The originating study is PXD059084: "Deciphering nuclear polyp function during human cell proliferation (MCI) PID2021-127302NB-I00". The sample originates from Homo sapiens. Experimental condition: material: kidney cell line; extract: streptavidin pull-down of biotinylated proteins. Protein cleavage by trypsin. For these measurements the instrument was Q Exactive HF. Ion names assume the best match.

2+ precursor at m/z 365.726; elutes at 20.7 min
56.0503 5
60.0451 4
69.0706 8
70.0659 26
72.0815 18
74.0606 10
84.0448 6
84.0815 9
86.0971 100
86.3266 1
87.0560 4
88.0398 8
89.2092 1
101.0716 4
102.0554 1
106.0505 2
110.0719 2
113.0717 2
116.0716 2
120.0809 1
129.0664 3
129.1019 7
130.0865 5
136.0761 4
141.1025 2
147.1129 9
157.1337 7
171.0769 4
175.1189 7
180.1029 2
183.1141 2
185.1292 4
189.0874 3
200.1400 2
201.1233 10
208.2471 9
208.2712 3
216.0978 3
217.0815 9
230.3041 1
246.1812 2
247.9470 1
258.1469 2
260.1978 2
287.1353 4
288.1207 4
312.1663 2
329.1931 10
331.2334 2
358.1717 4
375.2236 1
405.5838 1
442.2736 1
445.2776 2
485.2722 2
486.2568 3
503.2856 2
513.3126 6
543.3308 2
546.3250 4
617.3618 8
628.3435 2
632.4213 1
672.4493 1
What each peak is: 147.11 = y(1), 260.20 = y(2), 331.23 = y(3), 445.28 = y(4), 546.33 = y(5), 617.36 = y(6), 185.13 = b(2), 129.10 = y(1)-H2O, 130.09 = y(1)-NH3, 157.13 = a(2), 287.14 = internal ATN, 358.17 = internal ATNA, 74.06 = imm(T), 84.08 = imm(K-NH3), 86.10 = imm(L/I), 87.06 = imm(N)
Candidate sequences:
#1 IATNALK (high)
Theoretical neutral mass: 729.4385 Da | Share of listed intensity explained: 47% | Backbone bonds with an ion: 6 of 6 | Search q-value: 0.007 | From protein: 2',5'-phosphodiesterase 12 (PDE12, Q6L8Q7) | Protein positions: 78-84 | Taxon: Homo sapiens | Observed mass: 729.437 Da | Order taken from the database: none
Likely interfering peptide: TDAIPGR (2+, m/z 365.20): 175.12 = y(1), 217.08 = b(2), 288.12 = b(3), 329.19 = y(3), 513.31 = y(5), 628.34 = y(6)